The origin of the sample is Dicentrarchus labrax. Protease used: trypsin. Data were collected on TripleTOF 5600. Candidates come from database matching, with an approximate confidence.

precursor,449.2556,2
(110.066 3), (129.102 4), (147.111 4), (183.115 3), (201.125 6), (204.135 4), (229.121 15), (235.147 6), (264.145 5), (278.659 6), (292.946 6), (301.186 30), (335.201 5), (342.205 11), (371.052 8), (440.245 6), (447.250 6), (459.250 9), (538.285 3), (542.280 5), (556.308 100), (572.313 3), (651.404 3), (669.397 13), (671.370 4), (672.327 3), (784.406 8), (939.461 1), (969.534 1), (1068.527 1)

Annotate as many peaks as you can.
147.111 y1 +K, 204.135 y2 +G, 301.186 y3 +P, 459.250 y5 +SA, 556.308 y6 +P, 278.659 y6^2, 669.397 y7 +I, 335.201 y7^2, 784.406 y8 +D, 229.121 b2 +LD, 342.205 b3 +I, 129.102 y1-H2O, 201.125 a2, 440.245 parent-H2O^2

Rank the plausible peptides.
LDIPSAPGK
Confidence: firm
Competing matches: none in contention

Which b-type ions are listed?
b2 and b3.